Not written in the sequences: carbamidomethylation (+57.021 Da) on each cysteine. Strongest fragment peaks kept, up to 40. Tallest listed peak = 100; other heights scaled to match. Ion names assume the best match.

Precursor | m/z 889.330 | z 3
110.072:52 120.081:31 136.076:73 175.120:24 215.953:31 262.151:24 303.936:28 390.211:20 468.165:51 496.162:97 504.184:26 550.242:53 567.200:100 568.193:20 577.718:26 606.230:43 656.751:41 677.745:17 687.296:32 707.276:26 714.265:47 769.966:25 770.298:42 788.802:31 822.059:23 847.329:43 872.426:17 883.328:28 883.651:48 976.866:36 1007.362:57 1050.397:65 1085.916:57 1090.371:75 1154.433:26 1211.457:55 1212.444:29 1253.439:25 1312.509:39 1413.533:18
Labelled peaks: 567.200 b5, 496.162 b4, 1090.371 b9, 136.076 immonium Y, 1050.397 y16^2+, 1085.916 y17^2+, 1007.362 y7, 1211.457 y9, 550.242 y4, 110.072 immonium H, 468.165 a4, 883.651 precursor-NH3^3+, 714.265 b6, 606.230 y9^2+, 847.329 y6, 770.298 y18^3+ 13C, 656.751 y10^2+, 1312.509 y10, 976.866 y15^2+, 687.296 y5, 120.081 immonium F, 788.802 y12^2+, 883.328 precursor-H2O^3+, 1154.433 y8, 707.276 y11^2+, 577.718 y8^2+, 504.184 y7^2+, 1253.439 b10, 769.966 y18^3+, 262.151 y2, 175.120 y1, 390.211 y3, 1413.533 y11, 677.745 b11^2+
ID: CSQ[Ammonia-loss]HAFCTDYTTGFCCHCQSR
Confidence: favoured
Other possibilities: n/a
Precursor neutral mass: 2664.968 Da

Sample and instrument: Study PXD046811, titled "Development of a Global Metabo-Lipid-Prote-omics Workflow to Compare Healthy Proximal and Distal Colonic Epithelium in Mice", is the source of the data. In terms of species, the sample is from Mus musculus. Proteolysis: trypsin. Which instrument and fragmentation? Q Exactive HF-X and HCD.